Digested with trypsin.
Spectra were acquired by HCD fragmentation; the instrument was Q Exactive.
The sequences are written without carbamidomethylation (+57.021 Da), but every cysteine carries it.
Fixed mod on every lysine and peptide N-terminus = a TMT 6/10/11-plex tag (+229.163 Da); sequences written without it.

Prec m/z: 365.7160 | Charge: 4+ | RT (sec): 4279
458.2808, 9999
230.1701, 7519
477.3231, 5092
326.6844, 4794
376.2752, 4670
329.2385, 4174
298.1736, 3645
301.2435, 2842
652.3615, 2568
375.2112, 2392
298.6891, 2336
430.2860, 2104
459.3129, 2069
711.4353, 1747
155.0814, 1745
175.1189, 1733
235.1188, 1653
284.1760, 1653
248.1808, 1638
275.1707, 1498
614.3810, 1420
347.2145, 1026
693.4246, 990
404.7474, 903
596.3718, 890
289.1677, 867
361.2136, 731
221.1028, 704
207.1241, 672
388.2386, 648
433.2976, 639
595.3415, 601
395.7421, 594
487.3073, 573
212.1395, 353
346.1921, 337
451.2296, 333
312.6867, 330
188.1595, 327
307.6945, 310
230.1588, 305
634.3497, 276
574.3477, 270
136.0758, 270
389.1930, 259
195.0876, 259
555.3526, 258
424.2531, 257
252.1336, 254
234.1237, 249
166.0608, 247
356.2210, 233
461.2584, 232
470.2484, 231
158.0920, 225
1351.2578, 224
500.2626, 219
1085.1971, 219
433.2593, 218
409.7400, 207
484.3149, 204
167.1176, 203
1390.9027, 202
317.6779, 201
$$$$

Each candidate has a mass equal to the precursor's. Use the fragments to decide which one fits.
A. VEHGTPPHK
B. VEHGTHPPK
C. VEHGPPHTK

C fits best.

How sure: confident
Peak annotations: 458.2808 is b2, 230.1701 is cleaved tag, 477.3231 is y2, 326.6844 is b4++, 376.2752 is y1, 329.2385 is b1, 298.1736 is b3++, 301.2435 is a1, 652.3615 is b4, 375.2112 is b5++, 298.6891 is y3-H2O++, 430.2860 is a2, 459.3129 is y2-H2O, 711.4353 is y4, 155.0814 is internal GP, 235.1188 is internal PH, 614.3810 is y3, 347.2145 is y4-H2O++, 693.4246 is y4-H2O, 404.7474 is y5++, 596.3718 is y3-H2O, 289.1677 is b3-H2O++, 361.2136 is precursor-H2O++++, 207.1241 is internal PH-CO, 595.3415 is b3, 395.7421 is y5-H2O++, 307.6945 is y3++, 230.1588 is y2-H2O++, 634.3497 is b4-H2O, 389.1930 is internal HGPP, 195.0876 is internal HG, 424.2531 is y6-H2O++, 252.1336 is internal GPP, 356.2210 is y4++, 433.2593 is y6++, 317.6779 is b4-H2O++